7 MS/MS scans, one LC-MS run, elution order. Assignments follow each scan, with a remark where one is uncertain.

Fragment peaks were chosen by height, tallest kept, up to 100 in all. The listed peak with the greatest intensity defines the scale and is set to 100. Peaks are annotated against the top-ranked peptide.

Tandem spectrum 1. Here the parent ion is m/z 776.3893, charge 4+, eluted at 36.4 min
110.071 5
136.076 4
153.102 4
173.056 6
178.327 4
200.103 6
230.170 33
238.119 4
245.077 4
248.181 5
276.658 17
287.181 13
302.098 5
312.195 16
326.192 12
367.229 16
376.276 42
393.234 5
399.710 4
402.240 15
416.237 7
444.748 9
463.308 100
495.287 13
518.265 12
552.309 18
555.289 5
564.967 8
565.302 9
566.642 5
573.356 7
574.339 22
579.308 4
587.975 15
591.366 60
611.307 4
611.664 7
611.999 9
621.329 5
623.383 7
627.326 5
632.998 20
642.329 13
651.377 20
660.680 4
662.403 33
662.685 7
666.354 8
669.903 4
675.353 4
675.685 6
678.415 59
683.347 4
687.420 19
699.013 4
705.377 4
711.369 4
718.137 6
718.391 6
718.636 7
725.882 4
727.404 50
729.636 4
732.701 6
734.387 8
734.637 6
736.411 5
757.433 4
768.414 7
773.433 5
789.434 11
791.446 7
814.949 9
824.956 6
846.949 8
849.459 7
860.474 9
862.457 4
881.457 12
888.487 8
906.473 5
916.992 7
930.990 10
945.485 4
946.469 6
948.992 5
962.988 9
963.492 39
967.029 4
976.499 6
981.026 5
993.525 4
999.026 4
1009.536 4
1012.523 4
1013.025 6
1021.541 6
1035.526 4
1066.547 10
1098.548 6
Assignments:
376.276: y1
463.308: y2
591.366: y3
662.403: y4
791.446: y5
906.473: y6
963.492: y7
367.229: b1
495.287: b2
552.309: b3
276.658: b3(2+)
651.377: b4
326.192: b4(2+)
573.356: y3-H2O
574.339: y3-NH3
287.181: y3-H2O(2+)
773.433: y5-H2O
945.485: y7-H2O
946.469: y7-NH3
623.383: a4
173.056: int. GD
200.103: int. AQ
245.077: int. DE
302.098: int. GDE
110.071: H immonium
136.076: Y immonium
230.170: cleaved tag
Peptide call: [TMT6plex]-HQGVMVGMGQK[TMT6plex]DC[Methylthio]YVGDEAQSK[TMT6plex] via the M+2 peak
Reliability: 0.95
Source protein: Beta-actin-like protein 2 (Actbl2, Q8BFZ3) | Taxon: Mus musculus

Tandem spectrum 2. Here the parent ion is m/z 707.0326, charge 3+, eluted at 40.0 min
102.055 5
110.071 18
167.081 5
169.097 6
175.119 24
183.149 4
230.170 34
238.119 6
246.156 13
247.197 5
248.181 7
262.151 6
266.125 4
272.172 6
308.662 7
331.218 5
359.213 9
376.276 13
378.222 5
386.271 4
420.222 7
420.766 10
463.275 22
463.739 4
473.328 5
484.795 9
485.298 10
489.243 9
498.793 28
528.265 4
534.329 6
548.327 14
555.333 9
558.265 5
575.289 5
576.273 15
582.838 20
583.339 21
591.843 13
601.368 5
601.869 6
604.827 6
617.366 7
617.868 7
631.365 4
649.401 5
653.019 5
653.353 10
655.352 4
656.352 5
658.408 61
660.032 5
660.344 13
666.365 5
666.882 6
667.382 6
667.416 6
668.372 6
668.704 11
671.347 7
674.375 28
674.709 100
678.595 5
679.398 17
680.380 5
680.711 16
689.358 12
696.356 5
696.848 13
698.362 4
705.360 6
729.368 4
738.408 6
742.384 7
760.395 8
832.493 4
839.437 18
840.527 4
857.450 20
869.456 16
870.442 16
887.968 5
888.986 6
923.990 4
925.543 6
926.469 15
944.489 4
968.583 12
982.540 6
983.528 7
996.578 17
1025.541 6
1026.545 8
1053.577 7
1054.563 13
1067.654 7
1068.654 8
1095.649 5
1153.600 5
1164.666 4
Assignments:
175.119: y1
246.156: y2
489.243: y5
386.271: b1
378.222: b6(2+)
925.543: b8
463.275: b8(2+)
996.578: b9
498.793: b9(2+)
1095.649: b10
548.327: b10(2+)
591.843: b11(2+)
558.265: y6-H3PO4
671.347: y7-H3PO4
742.384: y8-H3PO4
839.437: y9-H3PO4
420.222: y9-H3PO4(2+)
926.469: y10-H3PO4
463.739: y10-H3PO4(2+)
1025.541: y11-H3PO4
1153.600: y13-H3PO4
738.408: b6-NH3
1164.666: b11-H2O
582.838: b11-H2O(2+)
631.365: b12-H2O(2+)
666.882: b13-H2O(2+)
667.382: b13-NH3(2+)
968.583: a9
1067.654: a10
674.375: precursor-H3PO4(3+)
230.170: cleaved tag
583.339: b11-H2O(2+)+i
1026.545: y11-H3PO4+i
1068.654: a10+i
Peptide call: [TMT6plex]-RPAGGSLGAVSPALS[Phospho]GGQ[Deamidated]AR
Reliability: 0.70

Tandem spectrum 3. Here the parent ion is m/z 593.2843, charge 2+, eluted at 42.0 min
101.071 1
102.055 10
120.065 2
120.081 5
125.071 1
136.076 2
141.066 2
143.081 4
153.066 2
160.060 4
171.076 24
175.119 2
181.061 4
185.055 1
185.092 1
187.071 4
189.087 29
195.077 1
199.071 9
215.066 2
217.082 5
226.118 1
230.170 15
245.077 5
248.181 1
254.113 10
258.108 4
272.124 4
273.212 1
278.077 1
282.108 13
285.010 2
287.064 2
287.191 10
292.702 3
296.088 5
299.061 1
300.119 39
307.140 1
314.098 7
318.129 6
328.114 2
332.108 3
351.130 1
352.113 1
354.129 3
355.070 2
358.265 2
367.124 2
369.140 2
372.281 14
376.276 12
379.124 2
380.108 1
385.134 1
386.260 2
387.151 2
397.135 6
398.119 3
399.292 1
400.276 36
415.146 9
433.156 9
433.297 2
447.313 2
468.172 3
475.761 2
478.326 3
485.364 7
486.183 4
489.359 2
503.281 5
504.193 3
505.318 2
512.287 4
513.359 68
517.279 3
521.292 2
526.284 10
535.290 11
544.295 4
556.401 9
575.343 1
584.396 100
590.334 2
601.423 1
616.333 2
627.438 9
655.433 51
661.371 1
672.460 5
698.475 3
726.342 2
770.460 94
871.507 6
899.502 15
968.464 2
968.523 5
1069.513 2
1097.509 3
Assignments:
120.065: y1
287.064: y2
287.191: b1
400.276: b2
513.359: b3
584.396: b4
655.433: b5
770.460: b6
899.502: b7
102.055: y1-H2O
189.087: y2-H3PO4
318.129: y3-H3PO4
433.156: y4-H3PO4
504.193: y5-H3PO4
968.523: b8-H3PO4
372.281: a2
485.364: a3
556.401: a4
627.438: a5
871.507: a7
544.295: precursor-H3PO4(2+)
143.081: int. AA
187.071: int. AD
217.082: int. DE-CO
245.077: int. DE
258.108: int. AAD
387.151: int. AADE
230.170: cleaved tag
Peptide call: [TMT6plex]-GILAADES[Phospho]T
Reliability: 0.90
Alternative assignments: [TMT6plex]-GILAADEST[Phospho], 0.05
The peaks do not settle the modification site.

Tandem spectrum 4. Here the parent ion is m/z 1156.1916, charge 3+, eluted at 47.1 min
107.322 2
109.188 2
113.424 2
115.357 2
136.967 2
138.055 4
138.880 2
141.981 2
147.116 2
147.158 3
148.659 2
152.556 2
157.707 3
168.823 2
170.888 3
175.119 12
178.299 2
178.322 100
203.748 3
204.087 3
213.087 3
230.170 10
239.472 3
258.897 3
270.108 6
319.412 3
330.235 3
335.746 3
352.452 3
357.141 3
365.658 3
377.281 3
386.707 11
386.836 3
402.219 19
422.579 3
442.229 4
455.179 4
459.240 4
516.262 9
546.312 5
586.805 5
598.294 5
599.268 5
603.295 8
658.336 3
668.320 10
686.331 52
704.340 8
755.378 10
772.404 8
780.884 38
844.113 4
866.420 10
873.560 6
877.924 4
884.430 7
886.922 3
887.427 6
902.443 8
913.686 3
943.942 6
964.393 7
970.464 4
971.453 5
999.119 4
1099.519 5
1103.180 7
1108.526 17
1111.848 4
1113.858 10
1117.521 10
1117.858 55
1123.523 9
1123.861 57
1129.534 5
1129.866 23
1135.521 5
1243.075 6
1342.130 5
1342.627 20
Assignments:
175.119: y1
546.312: y4
772.404: y6
386.707: y6(2+)
586.805: y10(2+)
780.884: y14(2+)
886.922: y16(2+)
943.942: y17(2+)
402.219: b2
459.240: b3
516.262: b4
603.295: b5
704.340: b6
902.443: b8
755.378: y6-NH3
970.464: y8-H2O
971.453: y8-NH3
877.924: y16-H2O(2+)
686.331: b6-H2O
884.430: b8-H2O
270.108: int. PGD
598.294: int. PESQR
230.170: cleaved tag
887.427: y16(2+)+i
Peptide call: [TMT6plex]-GDGGSTPTPGDS[Phospho]LQNPDTASEALSEPESQRR via the M+1 peak
Reliability: 0.40
Alternative assignments: [TMT6plex]-GDGGSTPTPGDS[Phospho]LQ[Deamidated]NPDTASEALSEPESQRR, 0.25; [TMT6plex]-GDGGSTPT[Phospho]PGDSLQNPDTASEALSEPESQRR via the M+1 peak, 0.15

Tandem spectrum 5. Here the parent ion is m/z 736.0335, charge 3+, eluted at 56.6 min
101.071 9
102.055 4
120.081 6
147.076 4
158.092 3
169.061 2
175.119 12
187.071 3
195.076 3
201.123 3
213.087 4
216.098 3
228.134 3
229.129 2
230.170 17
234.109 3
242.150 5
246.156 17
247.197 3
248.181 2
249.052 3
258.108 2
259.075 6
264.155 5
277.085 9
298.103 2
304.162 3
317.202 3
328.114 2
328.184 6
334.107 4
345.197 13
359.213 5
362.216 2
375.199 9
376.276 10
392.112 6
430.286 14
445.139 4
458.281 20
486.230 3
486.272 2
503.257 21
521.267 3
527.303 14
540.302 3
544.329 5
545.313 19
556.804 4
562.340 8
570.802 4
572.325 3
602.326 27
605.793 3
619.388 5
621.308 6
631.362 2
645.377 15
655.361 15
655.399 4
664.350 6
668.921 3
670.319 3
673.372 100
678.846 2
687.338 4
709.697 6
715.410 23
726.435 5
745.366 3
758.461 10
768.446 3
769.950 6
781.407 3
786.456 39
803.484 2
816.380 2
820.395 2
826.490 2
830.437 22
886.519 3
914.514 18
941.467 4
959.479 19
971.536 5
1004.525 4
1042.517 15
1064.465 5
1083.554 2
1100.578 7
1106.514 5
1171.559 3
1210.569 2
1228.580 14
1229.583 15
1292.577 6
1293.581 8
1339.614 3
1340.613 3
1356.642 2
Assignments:
175.119: y1
246.156: y2
375.199: y3
503.257: y4
602.326: y5
715.410: y6
830.437: y7
959.479: y8
1106.514: y9
1292.577: y11
621.308: y16(3+)
345.197: b1
458.281: b2
545.313: b3
673.372: b4
786.456: b5
914.514: b6
971.536: b7
1100.578: b8
158.092: y1-NH3
229.129: y2-NH3
486.230: y4-NH3
941.467: y8-H2O
1042.517: y9-CH4SO
1171.559: y10-CH4SO
1228.580: y11-CH4SO
1356.642: y12-CH4SO
527.303: b3-H2O
655.361: b4-H2O
768.446: b5-H2O
1083.554: b8-NH3
317.202: a1
430.286: a2
645.377: a4
758.461: a5
886.519: a6
169.061: int. GE-H2O
187.071: int. GE
201.123: int. IS
216.098: int. SQ
228.134: int. VQ
242.150: int. QI
258.108: int. QE
259.075: int. EM[Oxidation]-H2O
277.085: int. EM[Oxidation]
328.184: int. DIV
334.107: int. GEM[Oxidation]
392.112: int. M[Oxidation]ED
101.071: Q immonium
102.055: E immonium
230.170: cleaved tag
1229.583: y11-CH4SO+i
1293.581: y11+i
Peptide call: [TMT6plex]-DISQIQGEM[Oxidation]EDIVQEAR
Reliability: 0.99

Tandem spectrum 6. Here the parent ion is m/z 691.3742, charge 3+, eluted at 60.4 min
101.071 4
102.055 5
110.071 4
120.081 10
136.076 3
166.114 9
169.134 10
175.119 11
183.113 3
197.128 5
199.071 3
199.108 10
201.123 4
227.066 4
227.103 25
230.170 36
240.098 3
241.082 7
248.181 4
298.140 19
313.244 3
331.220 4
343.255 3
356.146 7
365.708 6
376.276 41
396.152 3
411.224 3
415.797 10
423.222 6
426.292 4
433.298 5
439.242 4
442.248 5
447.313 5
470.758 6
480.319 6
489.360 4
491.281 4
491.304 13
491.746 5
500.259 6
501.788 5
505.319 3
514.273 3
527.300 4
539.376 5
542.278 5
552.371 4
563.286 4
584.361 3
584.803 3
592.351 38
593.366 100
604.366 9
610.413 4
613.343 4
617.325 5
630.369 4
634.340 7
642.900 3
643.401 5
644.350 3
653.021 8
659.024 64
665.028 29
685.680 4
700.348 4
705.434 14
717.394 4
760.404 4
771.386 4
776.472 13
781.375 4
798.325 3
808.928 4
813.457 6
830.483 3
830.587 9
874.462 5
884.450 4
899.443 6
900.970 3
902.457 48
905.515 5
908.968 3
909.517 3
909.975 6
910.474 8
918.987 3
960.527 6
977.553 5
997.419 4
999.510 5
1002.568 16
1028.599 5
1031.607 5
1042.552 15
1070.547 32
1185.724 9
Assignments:
376.276: y1
491.304: y2
592.351: y3
705.434: y4
776.472: y5
905.515: y6
1002.568: y7
501.788: y7(2+)
491.281: b2
604.366: b3
902.457: b7
999.510: b8
1070.547: b9
634.340: y11-NH3(2+)
771.386: b5-NH3
884.450: b7-H2O
874.462: a7
1042.552: a9
298.140: int. ISN[Ammonia-loss]
411.224: int. PEAI
102.055: E immonium
120.081: F immonium
230.170: cleaved tag
Peptide call: [TMT6plex]-FNISN[Ammonia-loss]GGPAPEAITDK[TMT6plex]
Reliability: 0.70

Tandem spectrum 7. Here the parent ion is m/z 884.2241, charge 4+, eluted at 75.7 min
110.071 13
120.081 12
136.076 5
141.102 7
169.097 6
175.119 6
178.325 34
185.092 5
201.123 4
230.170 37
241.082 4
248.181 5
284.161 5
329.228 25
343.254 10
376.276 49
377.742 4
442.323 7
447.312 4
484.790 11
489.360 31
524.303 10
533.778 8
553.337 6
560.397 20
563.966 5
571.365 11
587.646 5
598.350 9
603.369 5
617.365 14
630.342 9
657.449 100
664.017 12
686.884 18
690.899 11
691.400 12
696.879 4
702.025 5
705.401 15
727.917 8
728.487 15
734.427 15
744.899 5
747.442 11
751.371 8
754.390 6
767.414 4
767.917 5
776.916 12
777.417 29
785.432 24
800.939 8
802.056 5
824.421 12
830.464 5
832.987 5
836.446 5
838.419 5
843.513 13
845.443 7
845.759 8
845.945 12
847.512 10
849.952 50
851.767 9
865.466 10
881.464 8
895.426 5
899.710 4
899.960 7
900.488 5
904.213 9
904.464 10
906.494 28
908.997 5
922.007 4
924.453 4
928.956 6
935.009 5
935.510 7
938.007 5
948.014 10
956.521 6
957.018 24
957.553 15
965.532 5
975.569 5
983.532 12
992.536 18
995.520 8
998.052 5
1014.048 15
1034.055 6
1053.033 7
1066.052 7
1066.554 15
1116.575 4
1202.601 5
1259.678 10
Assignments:
376.276: y1
524.303: y7(2+)
1259.678: y9
630.342: y9(2+)
686.884: y10(2+)
800.939: y12(2+)
865.466: y13(2+)
922.007: y14(2+)
1014.048: y16(2+)
343.254: b1
1066.554: b7
533.778: b7(2+)
696.879: b10(2+)
754.390: b11(2+)
956.521: y15-H2O(2+)
377.742: b5-H3PO4(2+)
484.790: b7-H3PO4(2+)
598.350: b9-H3PO4(2+)
705.401: b11-H3PO4(2+)
230.170: cleaved tag
Peptide call: [TMT6plex]-LRS[Phospho]VSVDLNVDPSLQ[Deamidated]IDIPDALSERDK[TMT6plex]
Reliability: 0.45
Alternative assignments: [TMT6plex]-LRSVS[Phospho]VDLNVDPSLQIDIPDALSERDK[TMT6plex] via the M+1 peak, 0.30; [TMT6plex]-LRS[Phospho]VSVDLNVDPSLQIDIPDALSERDK[TMT6plex] via the M+1 peak, 0.15
Source protein: Sorting nexin-5 (Snx5, Q9D8U8) | Taxon: Mus musculus

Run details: The sample was sourced from Mus musculus. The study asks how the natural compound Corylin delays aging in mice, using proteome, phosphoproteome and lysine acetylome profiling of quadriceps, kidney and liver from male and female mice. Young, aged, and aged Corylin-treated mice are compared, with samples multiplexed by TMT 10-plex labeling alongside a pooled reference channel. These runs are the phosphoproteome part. Sample conditions: strain: C57BL/6J; material: quadriceps muscle; extract: TiO2 phosphopeptide enrichment (acetyl-lysine flow-through); sex: male; mixed groups: young, aged, aged + Corylin, pooled reference. Proteolysis: trypsin. Instrument for these spectra: Orbitrap Fusion Lumos.